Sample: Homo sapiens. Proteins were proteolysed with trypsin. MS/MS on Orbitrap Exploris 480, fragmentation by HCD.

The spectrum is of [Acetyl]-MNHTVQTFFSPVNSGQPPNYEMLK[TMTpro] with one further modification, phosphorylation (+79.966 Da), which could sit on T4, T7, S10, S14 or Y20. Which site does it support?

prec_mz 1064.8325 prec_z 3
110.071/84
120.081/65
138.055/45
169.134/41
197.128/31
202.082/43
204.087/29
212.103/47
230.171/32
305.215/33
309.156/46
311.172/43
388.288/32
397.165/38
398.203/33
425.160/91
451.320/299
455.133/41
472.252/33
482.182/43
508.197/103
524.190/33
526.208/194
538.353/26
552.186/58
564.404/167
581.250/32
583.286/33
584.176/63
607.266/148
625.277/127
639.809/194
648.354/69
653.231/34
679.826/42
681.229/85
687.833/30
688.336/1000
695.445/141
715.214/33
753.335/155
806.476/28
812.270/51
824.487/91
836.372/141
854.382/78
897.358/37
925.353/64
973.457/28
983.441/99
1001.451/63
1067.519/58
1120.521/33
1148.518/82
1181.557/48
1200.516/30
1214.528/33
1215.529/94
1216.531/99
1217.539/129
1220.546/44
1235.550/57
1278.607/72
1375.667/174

Y20 carries the modification: [Acetyl]-MNHTVQTFFSPVNSGQPPNY[Phospho]EMLK[TMTpro]. Take y7++ at 639.809, y8++ at 688.336 and y7 at 1278.607: this evidence fits Y20 and not S14. ion(s): y7++ at 639.809, y8++ at 688.336 and y7 at 1278.607 | fits: Y20 | does not fit: S10. ion(s): y7++ at 639.809, y8++ at 688.336 and b9 at 1148.518 | fits: Y20 | does not fit: T7.

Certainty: very strong, 99%
Identified fragments:
110.071	H immonium
120.081	F immonium
169.134	int PV-CO
197.128	int PV
202.082	int NS
212.103	int PN
305.215	intact tag
309.156	int PPN
311.172	int PVN
397.165	a3
398.203	int SPVN
425.160	b3
451.320	y1
455.133	int PNY[Phospho]
508.197	b4-H2O
526.208	b4
552.186	int PPNY[Phospho]
564.404	y2
583.286	int PVNSGQ
584.176	int PNY[Phospho]E
607.266	b5-H2O
625.277	b5
639.809	y7++
679.826	y8-NH3++
681.229	int PPNY[Phospho]E
688.336	y8++
695.445	y3
715.214	int PNY[Phospho]EM
753.335	b6
806.476	y4-H2O
812.270	int PPNY[Phospho]EM
824.487	y4
836.372	b7-H2O
854.382	b7
973.457	a8
983.441	b8-H2O
1001.451	b8
1067.519	y5
1120.521	a9
1148.518	b9
1181.557	y6
1217.539	b10-H2O
1235.550	b10
1278.607	y7
1375.667	y8